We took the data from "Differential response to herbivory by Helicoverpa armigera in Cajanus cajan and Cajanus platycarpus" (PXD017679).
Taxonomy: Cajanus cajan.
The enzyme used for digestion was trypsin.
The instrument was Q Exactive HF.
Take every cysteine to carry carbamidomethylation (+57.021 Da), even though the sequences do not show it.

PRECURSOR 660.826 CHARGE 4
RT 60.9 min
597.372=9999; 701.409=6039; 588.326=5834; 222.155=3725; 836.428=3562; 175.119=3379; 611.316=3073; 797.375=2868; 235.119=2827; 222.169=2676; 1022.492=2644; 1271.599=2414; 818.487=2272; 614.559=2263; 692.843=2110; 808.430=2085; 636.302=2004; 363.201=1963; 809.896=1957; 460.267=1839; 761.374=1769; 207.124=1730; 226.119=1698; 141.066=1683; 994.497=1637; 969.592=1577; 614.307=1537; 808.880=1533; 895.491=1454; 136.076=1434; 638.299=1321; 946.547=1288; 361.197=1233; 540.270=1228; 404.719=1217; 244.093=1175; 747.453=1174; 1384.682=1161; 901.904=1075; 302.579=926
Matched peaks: 175.119 = y1, 361.197 = y2, 460.267 = y3, 588.326 = y4, 701.409 = y5, 895.491 = y7, 1271.599 = y10, 636.302 = y10^2+, 1384.682 = y11, 692.843 = y11^2+, 761.374 = y12^2+, 809.896 = y13^2+, 540.270 = y13^3+, 614.307 = y20^4+, 797.375 = b7, 1022.492 = b9, 901.904 = b16^2+, 994.497 = a9, 207.124 = int(PH-CO), 226.119 = int(PQ), 235.119 = int(PH), 611.316 = int(PVREE), 614.559 = y20^4+ iso1
Peptide call: ADPVREEPQPHIDCTGHLQVWR (prob. 99%)
Intensity explained: 58%
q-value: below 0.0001
Protein match: Villin-4 (KK1_016917, A0A151T5S9)
Position in protein: 374-395
Measured neutral mass: 2639.275 Da